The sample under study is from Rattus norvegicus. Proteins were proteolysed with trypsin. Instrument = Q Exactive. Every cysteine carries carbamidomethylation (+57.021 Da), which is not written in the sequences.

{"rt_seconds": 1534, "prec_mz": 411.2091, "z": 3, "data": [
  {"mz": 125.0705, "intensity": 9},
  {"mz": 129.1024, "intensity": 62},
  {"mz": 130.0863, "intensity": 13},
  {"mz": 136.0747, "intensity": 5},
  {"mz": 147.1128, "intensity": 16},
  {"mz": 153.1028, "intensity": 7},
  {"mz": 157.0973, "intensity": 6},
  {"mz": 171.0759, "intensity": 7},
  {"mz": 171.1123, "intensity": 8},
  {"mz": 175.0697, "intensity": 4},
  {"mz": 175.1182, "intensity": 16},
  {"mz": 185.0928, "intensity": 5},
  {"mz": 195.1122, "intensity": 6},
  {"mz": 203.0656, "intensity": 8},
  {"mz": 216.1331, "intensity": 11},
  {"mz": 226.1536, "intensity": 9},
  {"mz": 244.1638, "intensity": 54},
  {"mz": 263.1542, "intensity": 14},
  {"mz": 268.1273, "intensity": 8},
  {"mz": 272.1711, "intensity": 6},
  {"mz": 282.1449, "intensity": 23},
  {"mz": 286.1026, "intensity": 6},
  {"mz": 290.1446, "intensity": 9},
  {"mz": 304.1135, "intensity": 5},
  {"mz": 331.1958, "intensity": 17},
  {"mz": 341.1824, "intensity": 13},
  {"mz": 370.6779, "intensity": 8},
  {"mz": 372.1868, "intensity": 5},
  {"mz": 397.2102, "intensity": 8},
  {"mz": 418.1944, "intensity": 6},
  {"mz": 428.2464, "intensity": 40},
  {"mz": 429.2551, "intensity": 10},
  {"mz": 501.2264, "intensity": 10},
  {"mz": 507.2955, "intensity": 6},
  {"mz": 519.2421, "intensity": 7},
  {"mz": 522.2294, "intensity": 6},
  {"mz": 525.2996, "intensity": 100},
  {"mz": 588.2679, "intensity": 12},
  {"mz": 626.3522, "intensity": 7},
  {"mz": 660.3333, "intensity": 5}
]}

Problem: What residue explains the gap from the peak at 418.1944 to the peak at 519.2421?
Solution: The separation is 101.0477, consistent with threonine (T) at residue mass 101.0477.

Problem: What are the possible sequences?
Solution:
1) SKSDTSTPPSPK, 0.99

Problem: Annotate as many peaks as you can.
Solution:
  147.11 y1
  244.16 y2
  331.20 y3
  428.25 y4
  525.30 y5
  263.15 y5++
  626.35 y6
  216.13 b2
  418.19 b4
  519.24 b5
  129.10 y1-H2O
  130.09 y1-NH3
  226.15 y2-H2O
  157.10 y3-H2O++
  507.30 y5-H2O
  501.23 b5-H2O
  588.27 b6-H2O
  175.07 int SD-CO
  185.09 int PS
  195.11 int PP
  203.07 int SD
  282.14 int PPS
  286.10 int SDT-H2O
  304.11 int SDT